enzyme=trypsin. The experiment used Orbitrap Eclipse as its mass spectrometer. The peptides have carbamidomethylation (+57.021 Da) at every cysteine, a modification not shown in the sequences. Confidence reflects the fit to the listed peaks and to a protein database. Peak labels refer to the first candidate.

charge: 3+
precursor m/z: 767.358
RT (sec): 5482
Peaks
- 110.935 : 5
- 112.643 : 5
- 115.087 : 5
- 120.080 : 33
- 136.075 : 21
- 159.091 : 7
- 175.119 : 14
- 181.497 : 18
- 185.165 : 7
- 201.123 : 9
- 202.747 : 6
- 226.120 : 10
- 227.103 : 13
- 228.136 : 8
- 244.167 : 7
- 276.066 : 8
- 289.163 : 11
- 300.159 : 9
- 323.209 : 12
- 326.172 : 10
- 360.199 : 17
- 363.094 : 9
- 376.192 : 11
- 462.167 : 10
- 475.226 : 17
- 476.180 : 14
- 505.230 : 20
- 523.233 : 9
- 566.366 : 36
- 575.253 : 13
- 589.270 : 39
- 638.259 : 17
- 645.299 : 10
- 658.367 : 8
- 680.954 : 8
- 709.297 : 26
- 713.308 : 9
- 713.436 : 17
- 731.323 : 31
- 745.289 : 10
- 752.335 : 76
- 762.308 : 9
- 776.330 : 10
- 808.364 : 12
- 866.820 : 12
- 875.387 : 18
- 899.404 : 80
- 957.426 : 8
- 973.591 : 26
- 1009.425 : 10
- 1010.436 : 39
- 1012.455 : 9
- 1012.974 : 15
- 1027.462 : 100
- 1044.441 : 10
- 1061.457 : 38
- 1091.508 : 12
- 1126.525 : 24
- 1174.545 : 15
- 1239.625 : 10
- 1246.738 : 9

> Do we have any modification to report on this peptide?
No modifications to list.

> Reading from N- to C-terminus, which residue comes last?
Arginine, written R.

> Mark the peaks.
* 175.119 = y1
* 289.163 = y2
* 360.199 = y3
* 475.226 = y4
* 589.270 = y5
* 752.335 = y6
* 899.404 = y7
* 1027.462 = y8
* 1126.525 = y9
* 1239.625 = y10
* 201.123 = b2
* 476.180 = b4
* 575.253 = b5
* 776.330 = b7
* 875.387 = b8
* 1061.457 = b10
* 1174.545 = b11
* 1010.436 = y8-17
* 505.230 = y8-18^2+
* 1044.441 = b10-17
* 228.136 = internal VQ
* 276.066 = internal CD
* 300.159 = internal GEL
* 462.167 = internal SCDV
* 120.080 = immonium F
* 136.075 = immonium Y

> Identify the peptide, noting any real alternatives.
{"ISCDVSNVGELVQFYNDANR": "almost certain, 99%"}